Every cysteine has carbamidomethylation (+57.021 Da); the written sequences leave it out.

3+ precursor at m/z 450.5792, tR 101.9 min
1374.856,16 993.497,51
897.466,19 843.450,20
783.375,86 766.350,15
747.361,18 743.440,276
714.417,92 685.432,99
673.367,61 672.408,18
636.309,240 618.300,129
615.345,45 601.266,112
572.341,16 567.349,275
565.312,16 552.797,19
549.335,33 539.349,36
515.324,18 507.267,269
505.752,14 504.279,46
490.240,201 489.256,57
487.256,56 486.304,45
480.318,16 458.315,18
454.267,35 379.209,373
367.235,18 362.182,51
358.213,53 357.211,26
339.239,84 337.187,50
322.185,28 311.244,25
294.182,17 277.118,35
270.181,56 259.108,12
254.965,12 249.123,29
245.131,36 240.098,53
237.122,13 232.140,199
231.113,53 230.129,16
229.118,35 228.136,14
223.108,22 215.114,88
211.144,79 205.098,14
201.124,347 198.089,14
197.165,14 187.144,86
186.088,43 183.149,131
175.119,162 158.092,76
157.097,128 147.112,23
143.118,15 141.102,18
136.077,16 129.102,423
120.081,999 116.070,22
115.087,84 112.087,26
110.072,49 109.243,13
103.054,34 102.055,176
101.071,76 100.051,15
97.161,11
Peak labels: 120.081 (Imm-F); 379.209 (y3); 201.124 (a2); 567.349 (b5); 507.267 (y4); 636.309 (y5); 490.240 (y4-NH3); 232.140 (y2); 102.055 (Imm-E); 175.119 (y1); 183.149 (int. PI-CO); 618.300 (y5-H2O); 714.417 (b6); 215.114 (y2-NH3); 783.375 (y6); 339.239 (int. LKP); 211.144 (int. PI); 158.092 (y1-NH3); 101.071 (Imm-Q); 489.256 (y4-H2O); 487.256 (int. PIFE); 358.213 (int. PIF); 362.182 (y3-NH3); 486.304 (int. KPIF); 229.118 (b2); 454.267 (b4); 277.118 (int. FE); 549.335 (b5-H2O); 249.123 (int. FE-CO); 357.211 (b3); 112.087 (Imm-R-NH3); 843.450 (b7); 552.797 (y9-NH3 2+); 766.350 (y6-NH3); 205.098 (int. FG); 259.108 (int. FE-H2O)
Hits:
- DLKPIFEQFGR, probability 85%
- DLKPLFEQFGR, probability 15%
These differ only by I and L, which have the same mass.
Matched intensity: 67%; Cleavages seen: 9 of 10; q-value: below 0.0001

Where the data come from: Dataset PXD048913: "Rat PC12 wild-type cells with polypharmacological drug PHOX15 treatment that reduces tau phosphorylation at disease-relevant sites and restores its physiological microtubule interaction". The sample was obtained from Rattus norvegicus. Proteolysis: trypsin. The measurements were made on Q Exactive.